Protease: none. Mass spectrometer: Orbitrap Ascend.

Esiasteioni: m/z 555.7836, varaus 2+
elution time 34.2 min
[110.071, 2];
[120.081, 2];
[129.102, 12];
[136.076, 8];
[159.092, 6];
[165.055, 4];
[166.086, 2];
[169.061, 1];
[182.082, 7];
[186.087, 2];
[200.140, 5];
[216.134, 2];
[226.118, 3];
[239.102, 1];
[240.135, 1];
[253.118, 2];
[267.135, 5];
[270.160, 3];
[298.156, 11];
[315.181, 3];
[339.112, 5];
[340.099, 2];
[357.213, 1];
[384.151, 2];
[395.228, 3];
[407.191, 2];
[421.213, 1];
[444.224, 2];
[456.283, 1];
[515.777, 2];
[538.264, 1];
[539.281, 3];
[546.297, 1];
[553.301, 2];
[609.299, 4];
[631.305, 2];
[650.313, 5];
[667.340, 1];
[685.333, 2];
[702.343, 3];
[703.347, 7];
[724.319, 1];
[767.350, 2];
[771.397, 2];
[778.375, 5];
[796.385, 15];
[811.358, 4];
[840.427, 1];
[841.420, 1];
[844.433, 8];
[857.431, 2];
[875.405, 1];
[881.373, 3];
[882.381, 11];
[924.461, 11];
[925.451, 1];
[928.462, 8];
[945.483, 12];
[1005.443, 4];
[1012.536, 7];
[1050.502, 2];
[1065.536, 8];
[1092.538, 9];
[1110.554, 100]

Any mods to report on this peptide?
None.

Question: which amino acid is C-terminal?
Phenylalanine, symbol F.

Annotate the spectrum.
166.086: y1
267.135: y2
395.228: y3
539.281: y5
667.340: y6
796.385: y7
315.181: b2
444.224: b3
844.433: b7
945.483: b8
650.313: y6-NH3
778.375: y7-H2O
298.156: b2-NH3
1110.554: prec
120.081: immonium F
159.092: immonium W

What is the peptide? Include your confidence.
{"WKEQGSKTF": "99%"}

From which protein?
Delta(24)-sterol reductase (DHCR24, Q15392), residues 81 to 89.

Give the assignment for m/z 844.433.
Ion b7 is the peak at m/z 844.433: the first 7 residues (WKEQGSK), charge 1+.

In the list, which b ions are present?
b2, b3, b7 and b8.

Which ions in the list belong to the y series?
y1, y2, y3, y5, y6 and y7.